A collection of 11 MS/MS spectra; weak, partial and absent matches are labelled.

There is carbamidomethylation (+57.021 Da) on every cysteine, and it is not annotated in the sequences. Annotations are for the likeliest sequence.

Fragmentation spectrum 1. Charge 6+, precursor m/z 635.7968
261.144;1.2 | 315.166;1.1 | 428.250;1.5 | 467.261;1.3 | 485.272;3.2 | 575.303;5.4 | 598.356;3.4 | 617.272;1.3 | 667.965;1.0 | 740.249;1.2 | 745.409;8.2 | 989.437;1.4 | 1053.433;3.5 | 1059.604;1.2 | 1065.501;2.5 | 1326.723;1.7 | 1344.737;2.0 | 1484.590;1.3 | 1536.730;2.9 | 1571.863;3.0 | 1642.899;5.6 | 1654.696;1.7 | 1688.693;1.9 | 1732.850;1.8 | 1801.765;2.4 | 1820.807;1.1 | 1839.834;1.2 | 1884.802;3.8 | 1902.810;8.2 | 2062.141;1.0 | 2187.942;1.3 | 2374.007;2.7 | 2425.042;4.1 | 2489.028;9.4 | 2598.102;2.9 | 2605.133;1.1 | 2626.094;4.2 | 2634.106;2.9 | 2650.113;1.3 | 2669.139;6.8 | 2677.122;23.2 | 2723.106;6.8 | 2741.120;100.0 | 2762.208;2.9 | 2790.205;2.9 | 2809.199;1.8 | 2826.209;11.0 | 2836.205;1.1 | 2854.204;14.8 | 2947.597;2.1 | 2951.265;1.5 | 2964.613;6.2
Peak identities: no assignments
Rank 1: no confident match

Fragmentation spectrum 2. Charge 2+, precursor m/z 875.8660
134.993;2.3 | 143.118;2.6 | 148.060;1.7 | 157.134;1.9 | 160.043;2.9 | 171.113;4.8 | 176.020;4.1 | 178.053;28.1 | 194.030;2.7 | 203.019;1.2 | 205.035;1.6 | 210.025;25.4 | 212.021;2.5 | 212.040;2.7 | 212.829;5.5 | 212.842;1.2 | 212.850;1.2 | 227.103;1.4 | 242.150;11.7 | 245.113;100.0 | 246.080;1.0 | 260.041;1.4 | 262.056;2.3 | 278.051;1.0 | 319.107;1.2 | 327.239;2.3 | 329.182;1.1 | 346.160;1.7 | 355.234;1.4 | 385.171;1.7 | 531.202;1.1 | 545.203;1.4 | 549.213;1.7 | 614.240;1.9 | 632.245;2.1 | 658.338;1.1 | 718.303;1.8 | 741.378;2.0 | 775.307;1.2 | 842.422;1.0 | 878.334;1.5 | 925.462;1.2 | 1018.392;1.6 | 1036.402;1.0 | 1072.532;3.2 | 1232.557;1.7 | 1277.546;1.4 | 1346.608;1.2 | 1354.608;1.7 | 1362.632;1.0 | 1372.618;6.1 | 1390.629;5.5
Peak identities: 148.06 is y1 +E, 245.11 is y2 +P, 346.16 is y3 +T, 171.11 is b2 +GI, 242.15 is b3 +A, 355.23 is b4 +I, 658.34 is b7 +SDT, 227.10 is y2-H2O, 385.17 is y4-H2O, 545.20 is y5-H2O, 741.38 is b8-H2O, 842.42 is b9-H2O, 143.12 is a2, 327.24 is a4, 319.11 is int CGT
Rank 1: GIAISDTTTT(+79.97)FCGTPE
ID confidence: very weak, 30%
Competing matches: GIAISDTT(+79.97)TTFCGTPE (very weak, 25%); GIAISDTTT(+79.97)TFCGTPE (very weak, 20%); GIAISDTTTTFCGT(+79.97)PE (very weak, 5%)

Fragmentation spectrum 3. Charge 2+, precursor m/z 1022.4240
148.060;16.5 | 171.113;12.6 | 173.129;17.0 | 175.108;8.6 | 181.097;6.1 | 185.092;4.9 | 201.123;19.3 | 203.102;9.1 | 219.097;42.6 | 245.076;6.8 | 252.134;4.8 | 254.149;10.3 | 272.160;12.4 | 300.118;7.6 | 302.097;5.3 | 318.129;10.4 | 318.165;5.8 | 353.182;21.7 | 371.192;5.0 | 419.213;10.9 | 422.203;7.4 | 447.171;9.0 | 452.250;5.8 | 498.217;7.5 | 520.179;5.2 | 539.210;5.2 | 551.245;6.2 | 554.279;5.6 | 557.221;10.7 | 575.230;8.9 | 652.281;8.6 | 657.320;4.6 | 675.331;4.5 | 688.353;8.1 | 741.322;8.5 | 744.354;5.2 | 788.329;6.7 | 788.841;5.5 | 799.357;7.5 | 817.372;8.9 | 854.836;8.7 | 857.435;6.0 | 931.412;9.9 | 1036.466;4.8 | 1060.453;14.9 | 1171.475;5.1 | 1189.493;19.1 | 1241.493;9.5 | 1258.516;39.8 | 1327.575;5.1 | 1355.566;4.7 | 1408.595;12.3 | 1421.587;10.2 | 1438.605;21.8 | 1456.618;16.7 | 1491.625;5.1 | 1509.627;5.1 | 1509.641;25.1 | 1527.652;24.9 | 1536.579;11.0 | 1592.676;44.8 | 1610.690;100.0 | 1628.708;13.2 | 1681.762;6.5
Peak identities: 148.06 is y1 +E, 219.10 is y2 +A, 318.17 is y3 +V, 419.21 is y4 +T, 688.35 is y7 +PTA, 203.10 is b2 +TT, 318.13 is b3 +D, 447.17 is b4 +E, 575.23 is b6 +GA, 817.37 is b8 +KN, 931.41 is b9 +N, 1060.45 is b10 +E, 1189.49 is b11 +E, 185.09 is b2-H2O, 300.12 is b3-H2O, 557.22 is b6-H2O, 799.36 is b8-H2O, 1171.48 is b11-H2O, 1258.52 is b12-H3PO4, 1355.57 is b13-H3PO4, 1456.62 is b14-H3PO4, 1536.58 is b14-H2O, 1527.65 is b15-H3PO4, 1628.71 is b16-H3PO4, 854.84 is b16-H2O^2, 175.11 is a2, 171.11 is int VA, 173.13 is int TV-CO, 201.12 is int TV, 245.08 is int DE, 254.15 is int ATV-H2O, 272.16 is int ATV, 302.10 is int DEG, 371.19 is int PTAT
Rank 1: TTDEGAKNNEES(+79.97)PTATVAE
ID confidence: very strong, 99%
Competing matches: none found

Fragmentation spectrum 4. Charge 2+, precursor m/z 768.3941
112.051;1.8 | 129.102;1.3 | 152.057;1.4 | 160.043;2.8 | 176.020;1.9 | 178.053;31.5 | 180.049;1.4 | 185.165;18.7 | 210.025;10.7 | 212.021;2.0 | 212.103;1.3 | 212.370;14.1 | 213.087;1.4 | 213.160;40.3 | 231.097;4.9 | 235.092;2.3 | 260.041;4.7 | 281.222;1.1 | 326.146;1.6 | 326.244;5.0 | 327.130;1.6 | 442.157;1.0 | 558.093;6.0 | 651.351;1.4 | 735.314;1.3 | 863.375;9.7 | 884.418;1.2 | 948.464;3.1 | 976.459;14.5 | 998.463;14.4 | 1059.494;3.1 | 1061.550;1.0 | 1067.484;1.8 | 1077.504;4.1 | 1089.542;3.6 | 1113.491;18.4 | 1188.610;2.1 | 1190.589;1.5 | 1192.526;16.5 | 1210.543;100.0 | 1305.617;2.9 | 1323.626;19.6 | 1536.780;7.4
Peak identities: no assignments
Rank 1: not identified

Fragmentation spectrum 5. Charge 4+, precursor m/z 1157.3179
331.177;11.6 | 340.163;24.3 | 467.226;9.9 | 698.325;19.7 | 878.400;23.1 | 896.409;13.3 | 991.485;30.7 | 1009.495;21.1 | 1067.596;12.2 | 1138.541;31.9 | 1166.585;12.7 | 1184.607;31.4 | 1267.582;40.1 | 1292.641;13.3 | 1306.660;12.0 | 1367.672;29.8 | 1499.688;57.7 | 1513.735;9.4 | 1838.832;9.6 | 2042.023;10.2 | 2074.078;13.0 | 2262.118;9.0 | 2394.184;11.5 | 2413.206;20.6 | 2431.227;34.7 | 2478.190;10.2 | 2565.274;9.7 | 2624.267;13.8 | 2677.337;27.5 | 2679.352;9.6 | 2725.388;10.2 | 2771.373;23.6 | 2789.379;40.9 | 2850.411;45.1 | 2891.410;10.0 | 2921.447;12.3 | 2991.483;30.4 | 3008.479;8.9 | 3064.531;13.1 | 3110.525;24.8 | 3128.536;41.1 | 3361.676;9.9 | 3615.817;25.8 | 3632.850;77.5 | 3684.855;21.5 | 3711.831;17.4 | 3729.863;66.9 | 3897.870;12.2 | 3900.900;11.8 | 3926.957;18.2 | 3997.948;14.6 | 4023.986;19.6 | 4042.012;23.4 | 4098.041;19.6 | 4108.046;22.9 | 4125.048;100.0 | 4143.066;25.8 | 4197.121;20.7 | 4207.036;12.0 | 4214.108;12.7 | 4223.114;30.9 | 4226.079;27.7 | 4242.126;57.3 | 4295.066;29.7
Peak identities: no assignments
Rank 1: none found

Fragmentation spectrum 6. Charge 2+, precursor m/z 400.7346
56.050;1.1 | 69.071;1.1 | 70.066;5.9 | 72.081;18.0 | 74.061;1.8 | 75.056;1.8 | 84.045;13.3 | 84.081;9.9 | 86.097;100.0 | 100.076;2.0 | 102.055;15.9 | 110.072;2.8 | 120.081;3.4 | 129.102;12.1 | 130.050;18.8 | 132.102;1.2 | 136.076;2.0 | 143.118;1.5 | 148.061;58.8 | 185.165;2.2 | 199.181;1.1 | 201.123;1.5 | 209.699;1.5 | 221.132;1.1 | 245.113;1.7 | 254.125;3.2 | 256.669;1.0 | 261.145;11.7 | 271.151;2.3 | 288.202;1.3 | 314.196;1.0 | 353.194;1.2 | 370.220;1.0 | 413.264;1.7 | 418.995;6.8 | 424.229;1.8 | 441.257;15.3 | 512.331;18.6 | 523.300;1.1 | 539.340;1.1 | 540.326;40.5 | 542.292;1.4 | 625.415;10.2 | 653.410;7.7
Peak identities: 148.06 is y1 +E, 261.15 is y2 +L, 271.15 is b2 +NR, 370.22 is b3 +V, 441.26 is b4 +A, 221.13 is b4^2, 540.33 is b5 +V, 653.41 is b6 +L, 130.05 is y1-H2O, 254.13 is b2-NH3, 353.19 is b3-NH3, 424.23 is b4-NH3, 523.30 is b5-NH3, 413.26 is a4, 512.33 is a5, 625.42 is a6, 72.08 is imm(V), 84.05 is imm(E-H2O), 86.10 is imm(L/I), 102.06 is imm(E)
Rank 1: NRVAVLE
ID confidence: strong, 85%
Competing matches: none found

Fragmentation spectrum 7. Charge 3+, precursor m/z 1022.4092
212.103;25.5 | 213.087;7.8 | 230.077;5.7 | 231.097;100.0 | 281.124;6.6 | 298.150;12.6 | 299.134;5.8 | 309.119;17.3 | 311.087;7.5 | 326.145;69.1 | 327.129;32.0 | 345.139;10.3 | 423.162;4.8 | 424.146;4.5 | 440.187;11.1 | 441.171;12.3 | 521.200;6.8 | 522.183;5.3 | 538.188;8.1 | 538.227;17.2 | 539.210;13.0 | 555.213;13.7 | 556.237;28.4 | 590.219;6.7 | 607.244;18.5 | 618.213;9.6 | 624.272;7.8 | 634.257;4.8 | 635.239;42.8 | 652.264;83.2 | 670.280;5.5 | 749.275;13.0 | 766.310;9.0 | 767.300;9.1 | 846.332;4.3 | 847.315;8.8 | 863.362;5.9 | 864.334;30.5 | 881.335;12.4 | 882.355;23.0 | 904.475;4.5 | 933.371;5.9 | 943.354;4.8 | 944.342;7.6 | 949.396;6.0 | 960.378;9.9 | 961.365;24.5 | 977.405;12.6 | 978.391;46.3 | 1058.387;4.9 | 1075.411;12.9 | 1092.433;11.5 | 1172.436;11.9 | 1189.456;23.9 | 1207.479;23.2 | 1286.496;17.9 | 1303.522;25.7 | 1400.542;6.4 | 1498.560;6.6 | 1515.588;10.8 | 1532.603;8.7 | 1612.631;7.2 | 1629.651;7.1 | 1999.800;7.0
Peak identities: no assignments
Rank 1: not identified

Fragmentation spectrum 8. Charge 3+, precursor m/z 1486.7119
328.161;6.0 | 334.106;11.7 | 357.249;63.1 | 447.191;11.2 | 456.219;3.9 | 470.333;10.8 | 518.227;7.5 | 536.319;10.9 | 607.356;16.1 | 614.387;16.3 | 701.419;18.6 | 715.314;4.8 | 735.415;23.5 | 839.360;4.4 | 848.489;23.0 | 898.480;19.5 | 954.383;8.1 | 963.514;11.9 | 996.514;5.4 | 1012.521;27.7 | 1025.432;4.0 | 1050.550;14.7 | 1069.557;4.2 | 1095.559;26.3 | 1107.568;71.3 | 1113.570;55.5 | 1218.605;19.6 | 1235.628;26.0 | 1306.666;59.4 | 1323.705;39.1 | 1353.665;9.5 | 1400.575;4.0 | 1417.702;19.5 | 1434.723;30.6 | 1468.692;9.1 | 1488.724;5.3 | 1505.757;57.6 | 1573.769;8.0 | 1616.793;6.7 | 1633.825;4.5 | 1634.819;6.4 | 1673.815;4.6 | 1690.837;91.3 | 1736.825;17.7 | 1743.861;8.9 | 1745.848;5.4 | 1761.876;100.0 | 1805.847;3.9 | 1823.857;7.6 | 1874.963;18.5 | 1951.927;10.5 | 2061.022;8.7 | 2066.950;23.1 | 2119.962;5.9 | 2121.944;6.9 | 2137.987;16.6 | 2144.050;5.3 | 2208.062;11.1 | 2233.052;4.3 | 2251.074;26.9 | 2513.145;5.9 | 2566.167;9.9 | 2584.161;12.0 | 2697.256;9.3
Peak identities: no assignments
Rank 1: no reliable match

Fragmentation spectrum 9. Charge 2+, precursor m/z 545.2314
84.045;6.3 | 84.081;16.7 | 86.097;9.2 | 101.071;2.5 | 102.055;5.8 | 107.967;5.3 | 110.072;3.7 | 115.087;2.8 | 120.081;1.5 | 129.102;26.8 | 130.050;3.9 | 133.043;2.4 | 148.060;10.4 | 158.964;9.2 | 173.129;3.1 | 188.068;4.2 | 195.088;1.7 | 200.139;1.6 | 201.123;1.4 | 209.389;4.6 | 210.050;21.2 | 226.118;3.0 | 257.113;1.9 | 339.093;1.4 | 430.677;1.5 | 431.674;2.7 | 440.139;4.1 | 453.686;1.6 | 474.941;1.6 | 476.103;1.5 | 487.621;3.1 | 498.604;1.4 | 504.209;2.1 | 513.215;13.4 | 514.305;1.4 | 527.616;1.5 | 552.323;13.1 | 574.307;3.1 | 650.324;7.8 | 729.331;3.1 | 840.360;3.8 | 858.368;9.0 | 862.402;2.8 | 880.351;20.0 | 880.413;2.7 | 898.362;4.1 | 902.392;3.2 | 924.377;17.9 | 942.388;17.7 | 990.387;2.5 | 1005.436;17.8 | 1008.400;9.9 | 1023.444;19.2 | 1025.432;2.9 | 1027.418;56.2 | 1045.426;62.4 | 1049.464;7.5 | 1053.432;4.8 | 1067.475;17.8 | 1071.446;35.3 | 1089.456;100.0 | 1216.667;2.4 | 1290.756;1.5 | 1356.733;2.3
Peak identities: no assignments
Rank 1: no reliable match

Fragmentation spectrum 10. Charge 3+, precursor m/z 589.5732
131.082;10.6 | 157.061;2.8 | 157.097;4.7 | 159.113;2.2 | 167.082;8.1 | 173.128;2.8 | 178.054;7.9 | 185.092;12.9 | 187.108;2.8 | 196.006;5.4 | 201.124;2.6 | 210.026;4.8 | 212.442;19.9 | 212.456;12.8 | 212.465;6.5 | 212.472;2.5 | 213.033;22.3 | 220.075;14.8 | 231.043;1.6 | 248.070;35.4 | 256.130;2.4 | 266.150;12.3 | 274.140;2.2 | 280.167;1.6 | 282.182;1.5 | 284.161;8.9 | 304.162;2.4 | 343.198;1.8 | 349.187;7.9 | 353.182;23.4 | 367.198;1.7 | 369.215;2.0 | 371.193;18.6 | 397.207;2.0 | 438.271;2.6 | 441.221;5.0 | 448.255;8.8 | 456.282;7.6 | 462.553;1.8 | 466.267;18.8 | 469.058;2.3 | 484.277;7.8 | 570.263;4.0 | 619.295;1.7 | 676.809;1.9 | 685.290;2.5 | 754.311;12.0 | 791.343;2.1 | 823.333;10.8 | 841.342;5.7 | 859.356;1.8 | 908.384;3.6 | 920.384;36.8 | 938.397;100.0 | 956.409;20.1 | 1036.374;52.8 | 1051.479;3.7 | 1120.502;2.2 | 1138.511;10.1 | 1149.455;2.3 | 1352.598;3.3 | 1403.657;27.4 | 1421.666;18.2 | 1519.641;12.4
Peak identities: 304.16 is y2 +RE, 441.22 is y3 +H, 570.26 is y4 +E, 685.29 is y5 +D, 1036.37 is y8 +PSS(+79.97), 1149.46 is y9 +I, 1519.64 is y13, 248.07 is b2 +SC, 754.31 is y6-H3PO4, 841.34 is y7-H3PO4, 938.40 is y8-H3PO4, 1051.48 is y9-H3PO4, 1138.51 is y10-H3PO4, 619.30 is y11-H3PO4^2, 1421.67 is y13-H3PO4, 220.08 is a2, 157.10 is int PS-CO, 159.11 is int SV-CO, 167.08 is int PS-H2O, 173.13 is int SI-CO, 185.09 is int PS, 187.11 is int SV, 201.12 is int SI, 256.13 is int SVS-H2O, 266.15 is int PSV-H2O, 274.14 is int SVS, 284.16 is int PSV, 371.19 is int PSVS, 484.28 is int PSVSI
Rank 1: SCPSVSIPSS(+79.97)DEHRE
ID confidence: strong, 85%
Competing matches: SCPSVSIPS(+79.97)SDEHRE (very weak, 10%)

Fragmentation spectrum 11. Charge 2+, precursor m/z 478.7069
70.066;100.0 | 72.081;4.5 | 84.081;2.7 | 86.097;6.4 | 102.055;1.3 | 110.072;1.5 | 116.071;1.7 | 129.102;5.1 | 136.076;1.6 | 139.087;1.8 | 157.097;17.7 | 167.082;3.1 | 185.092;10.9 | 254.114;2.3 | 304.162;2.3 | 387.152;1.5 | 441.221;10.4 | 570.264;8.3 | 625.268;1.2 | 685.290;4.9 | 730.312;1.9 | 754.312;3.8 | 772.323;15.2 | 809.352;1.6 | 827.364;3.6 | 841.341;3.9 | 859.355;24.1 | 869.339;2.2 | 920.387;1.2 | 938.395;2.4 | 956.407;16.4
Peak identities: 304.16 is y2 +RE, 441.22 is y3 +H, 570.26 is y4 +E, 685.29 is y5 +D, 772.32 is y6 +S, 859.36 is y7 +S, 185.09 is b2 +PS, 387.15 is b4 +SD, 809.35 is b7 +EHR, 754.31 is y6-H2O, 841.34 is y7-H2O, 167.08 is b2-H2O, 254.11 is b3-H2O, 157.10 is a2, 956.41 is precursor, 70.07 is imm(P), 102.06 is imm(E), 110.07 is imm(H)
Rank 1: PSSDEHRE
ID confidence: strong, 90%
Competing matches: none found

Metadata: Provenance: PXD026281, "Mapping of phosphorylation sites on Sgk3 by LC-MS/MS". Taxonomy: Homo sapiens. The study maps phosphorylation sites on recombinant human Sgk3 kinase purified from two expression hosts, insect Sf9 cells and human HEK 293T cells, to check stimulation loop, turn motif and hydrophobic motif phosphorylation. Each purified protein was digested with GluC and analysed by LC-MS/MS. The proteins had been digested by Glu-C. Acquired on Q Exactive. Peaks come from MaxQuant's processed lists, in which most multiply charged fragments are given as 1+.